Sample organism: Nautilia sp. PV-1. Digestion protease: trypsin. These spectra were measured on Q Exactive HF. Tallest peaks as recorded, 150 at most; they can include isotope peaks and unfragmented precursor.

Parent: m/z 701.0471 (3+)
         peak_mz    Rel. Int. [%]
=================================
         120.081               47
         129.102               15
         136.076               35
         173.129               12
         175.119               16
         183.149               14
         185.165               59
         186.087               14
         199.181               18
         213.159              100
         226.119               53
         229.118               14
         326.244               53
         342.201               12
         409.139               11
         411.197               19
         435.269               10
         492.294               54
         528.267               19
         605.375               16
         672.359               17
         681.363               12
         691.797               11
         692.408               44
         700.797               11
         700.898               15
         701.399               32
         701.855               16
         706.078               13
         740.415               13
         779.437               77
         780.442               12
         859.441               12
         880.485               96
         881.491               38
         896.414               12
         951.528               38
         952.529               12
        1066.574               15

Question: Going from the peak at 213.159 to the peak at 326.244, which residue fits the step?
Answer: The distance between the peaks is 113.085, which fits the residue mass of leucine or isoleucine (L/I), 113.084.

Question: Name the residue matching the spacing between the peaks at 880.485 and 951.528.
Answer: Measured gap 71.043 versus residue mass 71.037: a match to alanine (A).

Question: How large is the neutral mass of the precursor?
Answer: The neutral mass is 2100.119 Da, from (m/z − 1.00728) × 3.

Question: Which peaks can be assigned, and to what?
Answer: 175.119 = y1+ +R | 435.269 = y3+ +FL | 492.294 = y4+ +G | 605.375 = y5+ +L | 692.408 = y6+ +S | 779.437 = y7+ +S | 880.485 = y8+ +T | 951.528 = y9+ +A | 681.363 = y13++ | 213.159 = b2+ +VL | 326.244 = b3+ +L | 740.415 = b7+ | 672.359 = y13-H2O++ | 185.165 = a2+ | 186.087 = internal AN | 226.119 = internal PQ | 229.118 = internal ID | 342.201 = internal LID | 411.197 = internal PQAN | 120.081 = immonium F | 780.442 = y7+ iso1 | 881.491 = y8+ iso1 | 952.529 = y9+ iso1

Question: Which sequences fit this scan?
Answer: VLLIDADPQANATSSLGFLR
Certainty: 99%